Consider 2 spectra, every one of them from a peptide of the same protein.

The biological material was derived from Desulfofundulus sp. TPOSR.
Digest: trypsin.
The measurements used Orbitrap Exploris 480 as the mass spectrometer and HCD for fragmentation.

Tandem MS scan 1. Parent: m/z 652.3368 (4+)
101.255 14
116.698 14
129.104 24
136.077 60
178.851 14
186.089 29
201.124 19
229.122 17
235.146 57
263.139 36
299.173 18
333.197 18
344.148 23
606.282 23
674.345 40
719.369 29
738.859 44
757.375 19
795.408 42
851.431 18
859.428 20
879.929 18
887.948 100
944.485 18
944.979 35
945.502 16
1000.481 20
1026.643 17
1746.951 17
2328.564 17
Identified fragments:
m/z 333.197: y2+
m/z 757.375: y6+
m/z 1000.481: y8+
m/z 674.345: y11++
m/z 738.859: y12++
m/z 795.408: y13++
m/z 859.428: y14++
m/z 887.948: y15++
m/z 944.485: y16++
m/z 263.139: b2+
m/z 606.282: b5+
m/z 719.369: b6+
m/z 129.104: y1-H2O+
m/z 944.979: b17-H2O++
m/z 945.502: b17-NH3++
m/z 235.146: a2+
m/z 186.089: internal GQ
m/z 201.124: internal LS
m/z 229.122: internal VE
m/z 299.173: internal LGQ
m/z 344.148: internal VED
m/z 136.077: imm Y
Best match: YVVEDLLGQLELSFKDGETHWK
Match probability: 99%

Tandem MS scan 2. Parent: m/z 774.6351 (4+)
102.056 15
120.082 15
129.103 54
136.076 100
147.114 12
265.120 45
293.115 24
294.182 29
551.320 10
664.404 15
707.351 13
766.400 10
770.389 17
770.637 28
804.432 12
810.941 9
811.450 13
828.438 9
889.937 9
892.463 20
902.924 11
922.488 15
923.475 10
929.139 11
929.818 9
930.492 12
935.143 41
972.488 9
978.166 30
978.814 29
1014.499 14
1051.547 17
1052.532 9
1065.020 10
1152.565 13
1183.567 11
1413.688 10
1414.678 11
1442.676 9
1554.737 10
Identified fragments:
m/z 147.114: y1+
m/z 294.182: y2+
m/z 551.320: y4+
m/z 664.404: y5+
m/z 922.488: y7+
m/z 1413.688: y11+
m/z 707.351: y11++
m/z 892.463: y14++
m/z 1014.499: y16++
m/z 1065.020: y17++
m/z 935.143: y22+++
m/z 978.166: y23+++
m/z 293.115: b2+
m/z 804.432: b6+
m/z 1183.567: b9+
m/z 1554.737: b12+
m/z 972.488: b15++
m/z 129.103: y1-H2O+
m/z 889.937: b14-H2O++
m/z 265.120: a2+
m/z 102.056: imm E
m/z 120.082: imm F
m/z 136.076: imm Y
Best match: YEELRIYTDEELKNFTEEELKEFK
Match probability: 99%

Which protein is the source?
Dissimilatory sulfite reductase alpha subunit (SAMN02745219_00872, A0A1M6D9M2, Desulfofundulus thermosubterraneus).

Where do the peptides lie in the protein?
YEELRIYTDEELKNFTEEELKEFK (13-36), YVVEDLLGQLELSFKDGETHWK (79-100).

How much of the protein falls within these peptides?
10% of the sequence (46 out of 471 residues).